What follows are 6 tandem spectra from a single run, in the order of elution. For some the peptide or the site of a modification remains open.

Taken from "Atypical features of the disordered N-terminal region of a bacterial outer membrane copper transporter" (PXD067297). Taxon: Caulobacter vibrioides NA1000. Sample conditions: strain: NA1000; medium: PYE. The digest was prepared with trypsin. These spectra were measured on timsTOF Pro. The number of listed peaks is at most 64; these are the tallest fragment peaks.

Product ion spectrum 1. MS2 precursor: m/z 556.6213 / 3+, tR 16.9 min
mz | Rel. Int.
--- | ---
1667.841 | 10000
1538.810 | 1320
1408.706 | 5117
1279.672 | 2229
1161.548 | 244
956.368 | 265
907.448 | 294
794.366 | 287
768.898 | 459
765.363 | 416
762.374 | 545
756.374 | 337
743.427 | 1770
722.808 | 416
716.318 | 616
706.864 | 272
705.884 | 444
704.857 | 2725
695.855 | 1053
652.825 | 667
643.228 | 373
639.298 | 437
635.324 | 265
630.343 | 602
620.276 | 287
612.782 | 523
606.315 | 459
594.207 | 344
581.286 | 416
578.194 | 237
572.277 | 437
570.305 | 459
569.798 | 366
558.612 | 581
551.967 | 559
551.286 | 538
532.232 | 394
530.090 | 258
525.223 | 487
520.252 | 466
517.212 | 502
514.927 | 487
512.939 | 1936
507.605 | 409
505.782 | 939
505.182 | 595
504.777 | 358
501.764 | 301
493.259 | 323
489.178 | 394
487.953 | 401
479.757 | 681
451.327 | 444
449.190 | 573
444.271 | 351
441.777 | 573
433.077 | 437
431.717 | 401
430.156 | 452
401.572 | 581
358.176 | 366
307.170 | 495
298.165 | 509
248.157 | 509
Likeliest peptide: MKEAAEAH(cam)LGEPVTK, probability 70%
Assigned peaks: 1667.841 is precursor, 1408.706 is y13, 704.857 is y13²⁺, 1279.672 is y12, 512.939 is y14³⁺, 743.427 is y7, 695.855 is y13-H2O²⁺, 630.343 is y6, 612.782 is b11²⁺, 248.157 is y2, 768.898 is y14²⁺, 504.777 is y9²⁺

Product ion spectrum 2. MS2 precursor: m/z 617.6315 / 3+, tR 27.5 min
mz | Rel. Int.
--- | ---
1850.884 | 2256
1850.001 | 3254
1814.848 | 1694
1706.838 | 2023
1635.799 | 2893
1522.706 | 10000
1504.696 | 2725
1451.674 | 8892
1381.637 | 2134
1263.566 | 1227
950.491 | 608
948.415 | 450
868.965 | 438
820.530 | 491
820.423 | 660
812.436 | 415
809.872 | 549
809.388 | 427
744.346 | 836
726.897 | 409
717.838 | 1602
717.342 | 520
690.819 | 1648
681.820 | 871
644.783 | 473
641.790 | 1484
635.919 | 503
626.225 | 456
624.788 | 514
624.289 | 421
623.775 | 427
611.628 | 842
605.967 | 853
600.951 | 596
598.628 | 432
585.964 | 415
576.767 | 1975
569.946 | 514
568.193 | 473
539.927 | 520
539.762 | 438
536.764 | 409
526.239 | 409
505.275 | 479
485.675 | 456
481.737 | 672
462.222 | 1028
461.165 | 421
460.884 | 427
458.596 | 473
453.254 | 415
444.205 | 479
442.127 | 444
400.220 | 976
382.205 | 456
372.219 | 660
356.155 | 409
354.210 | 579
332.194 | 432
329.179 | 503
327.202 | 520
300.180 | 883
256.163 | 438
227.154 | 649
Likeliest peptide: GSALAAVEGRDPQIGEEK with an aluminium ion in place of three protons (+23.958 Da) (unlocalised), probability 40%
Assigned peaks: 1522.706 is y14, 1451.674 is y13, 1635.799 is y15, 1504.696 is y14-H2O, 1850.884 is precursor, 1706.838 is y16, 576.767 is y10²⁺, 690.819 is y12²⁺, 717.838 is y13-NH3²⁺, 1263.566 is y11-H2O, 462.222 is y4, 400.220 is b5, 681.820 is y12-H2O²⁺, 611.628 is precursor-H2O³⁺, 809.872 is y15-NH3²⁺, 327.202 is internal ALAA, 717.342 is y13-H2O²⁺, 329.179 is b4, 444.205 is y4-H2O, 382.205 is b5-H2O, 598.628 is y17³⁺, 809.388 is y15-H2O²⁺, 453.254 is b6-H2O, 526.239 is b11²⁺

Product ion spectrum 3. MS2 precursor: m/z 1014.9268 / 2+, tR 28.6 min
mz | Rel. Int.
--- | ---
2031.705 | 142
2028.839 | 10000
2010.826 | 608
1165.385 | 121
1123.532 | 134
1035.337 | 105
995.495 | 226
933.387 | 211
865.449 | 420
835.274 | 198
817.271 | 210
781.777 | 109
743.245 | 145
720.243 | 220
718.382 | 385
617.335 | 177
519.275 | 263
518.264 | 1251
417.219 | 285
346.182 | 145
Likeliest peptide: YADN(-nh3)GSEDAEEFTVTANGR, probability 65%
Assigned peaks: 2028.839 is precursor, 518.264 is y5, 865.449 is y8, 718.382 is y7, 417.219 is y4, 720.243 is b7, 933.387 is y18²⁺, 835.274 is b8, 617.335 is y6, 346.182 is y3, 1123.532 is y10, 1035.337 is b10

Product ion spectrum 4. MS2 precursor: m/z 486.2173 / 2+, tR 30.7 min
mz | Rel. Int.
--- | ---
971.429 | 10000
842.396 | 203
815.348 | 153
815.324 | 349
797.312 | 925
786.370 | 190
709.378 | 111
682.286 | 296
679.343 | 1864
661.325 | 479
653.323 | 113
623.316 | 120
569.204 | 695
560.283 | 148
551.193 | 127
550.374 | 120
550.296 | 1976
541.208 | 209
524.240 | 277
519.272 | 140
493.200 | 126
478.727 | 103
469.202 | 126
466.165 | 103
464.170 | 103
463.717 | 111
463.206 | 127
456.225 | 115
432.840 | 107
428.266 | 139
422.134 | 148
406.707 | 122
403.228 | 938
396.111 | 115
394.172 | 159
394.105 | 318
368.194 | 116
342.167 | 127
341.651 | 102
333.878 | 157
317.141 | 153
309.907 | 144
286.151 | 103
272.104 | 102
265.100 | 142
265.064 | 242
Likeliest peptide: M(ox)YE(-h2o)FLDR, probability 65%
Assigned peaks: 971.429 is precursor, 550.296 is y4, 403.228 is y3, 797.312 is b6, 569.204 is b4, 661.325 is y5, 682.286 is b5, 541.208 is a4, 422.134 is b3, 551.193 is b4-H2O

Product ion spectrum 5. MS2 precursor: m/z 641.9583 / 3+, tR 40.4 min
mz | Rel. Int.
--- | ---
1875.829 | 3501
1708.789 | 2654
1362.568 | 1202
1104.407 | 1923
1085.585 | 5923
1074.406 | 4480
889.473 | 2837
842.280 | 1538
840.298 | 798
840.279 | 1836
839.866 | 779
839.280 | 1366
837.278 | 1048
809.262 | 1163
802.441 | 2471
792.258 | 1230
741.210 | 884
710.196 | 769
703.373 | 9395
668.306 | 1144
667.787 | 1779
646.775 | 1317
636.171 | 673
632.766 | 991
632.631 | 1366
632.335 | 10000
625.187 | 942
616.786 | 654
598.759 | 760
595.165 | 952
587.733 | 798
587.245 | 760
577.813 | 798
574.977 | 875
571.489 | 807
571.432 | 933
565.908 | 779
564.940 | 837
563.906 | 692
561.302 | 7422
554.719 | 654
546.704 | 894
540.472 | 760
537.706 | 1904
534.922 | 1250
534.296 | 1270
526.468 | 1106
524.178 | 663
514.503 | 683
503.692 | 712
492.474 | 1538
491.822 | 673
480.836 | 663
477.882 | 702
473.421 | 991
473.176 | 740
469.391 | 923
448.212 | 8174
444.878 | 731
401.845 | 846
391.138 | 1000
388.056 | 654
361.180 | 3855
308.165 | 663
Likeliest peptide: SENLQDVPVSVAAISGER + an iron(III) ion in place of three protons (+52.911 Da) (site open), probability 90%
Assigned peaks: 632.335 is y6, 703.373 is y7, 448.212 is y4, 561.302 is y5, 1085.585 is y11, 361.180 is y3, 889.473 is y9, 802.441 is y8, 1104.407 is b10-H2O, 839.280 is b7, 534.296 is y11-H2O²⁺, 625.187 is b5

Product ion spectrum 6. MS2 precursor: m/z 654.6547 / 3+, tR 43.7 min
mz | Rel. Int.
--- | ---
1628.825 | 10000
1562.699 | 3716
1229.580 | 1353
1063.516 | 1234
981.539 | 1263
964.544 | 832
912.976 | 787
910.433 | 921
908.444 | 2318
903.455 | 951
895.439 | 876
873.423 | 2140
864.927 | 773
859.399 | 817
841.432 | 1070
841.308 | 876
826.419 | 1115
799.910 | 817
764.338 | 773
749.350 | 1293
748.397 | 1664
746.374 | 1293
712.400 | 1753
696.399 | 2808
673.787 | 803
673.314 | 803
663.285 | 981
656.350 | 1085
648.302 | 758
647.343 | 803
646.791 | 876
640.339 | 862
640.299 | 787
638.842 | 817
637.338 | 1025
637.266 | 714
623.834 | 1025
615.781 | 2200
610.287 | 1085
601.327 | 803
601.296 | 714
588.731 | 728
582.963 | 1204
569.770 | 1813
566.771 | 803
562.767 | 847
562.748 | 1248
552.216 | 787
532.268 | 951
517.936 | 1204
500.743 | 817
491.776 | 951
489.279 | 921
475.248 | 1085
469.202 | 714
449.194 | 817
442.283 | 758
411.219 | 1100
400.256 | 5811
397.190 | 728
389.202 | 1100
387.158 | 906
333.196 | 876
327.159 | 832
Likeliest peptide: unassigned